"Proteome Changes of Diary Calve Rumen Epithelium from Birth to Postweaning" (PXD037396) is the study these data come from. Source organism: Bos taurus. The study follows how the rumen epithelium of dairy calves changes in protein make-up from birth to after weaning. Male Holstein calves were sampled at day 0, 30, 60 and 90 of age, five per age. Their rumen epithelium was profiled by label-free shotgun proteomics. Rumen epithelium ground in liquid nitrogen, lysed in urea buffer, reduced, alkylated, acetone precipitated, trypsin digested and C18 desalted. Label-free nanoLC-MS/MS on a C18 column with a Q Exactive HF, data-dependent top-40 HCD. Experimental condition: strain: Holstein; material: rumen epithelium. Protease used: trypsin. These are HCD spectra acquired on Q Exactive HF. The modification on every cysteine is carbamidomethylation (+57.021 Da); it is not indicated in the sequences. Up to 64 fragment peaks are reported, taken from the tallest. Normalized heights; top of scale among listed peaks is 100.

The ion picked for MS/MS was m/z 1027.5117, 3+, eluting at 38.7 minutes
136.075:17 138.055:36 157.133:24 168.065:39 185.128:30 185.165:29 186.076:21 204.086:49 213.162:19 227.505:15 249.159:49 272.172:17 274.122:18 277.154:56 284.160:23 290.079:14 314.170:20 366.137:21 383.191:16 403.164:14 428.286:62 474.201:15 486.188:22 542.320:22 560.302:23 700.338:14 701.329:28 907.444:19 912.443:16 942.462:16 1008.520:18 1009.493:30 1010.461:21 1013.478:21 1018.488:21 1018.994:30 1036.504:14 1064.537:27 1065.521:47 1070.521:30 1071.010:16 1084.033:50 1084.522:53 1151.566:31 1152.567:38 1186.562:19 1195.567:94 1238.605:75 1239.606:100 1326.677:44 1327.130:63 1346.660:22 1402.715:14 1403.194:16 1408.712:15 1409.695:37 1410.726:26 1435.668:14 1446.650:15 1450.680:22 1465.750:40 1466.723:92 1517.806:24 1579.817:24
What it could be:
- IYISTLPYTQNIQVCHIEGSQHHVDK 60%
Neutral mass: 3079.513 Da
Labelled peaks: 136.08 (imm Y), 249.16 (a(2)), 277.15 (b(2)), 560.30 (b(5)-18), 907.44 (y(8)), 942.46 (y(16)-17^2), 1018.49 (y(9)-18), 1065.52 (y(18)^2), 1186.56 (y(20)-18^2), 1195.57 (y(20)^2), 1402.72 (y(24)^2), 1446.65 (y(12)), 1517.81 (b(13)-18)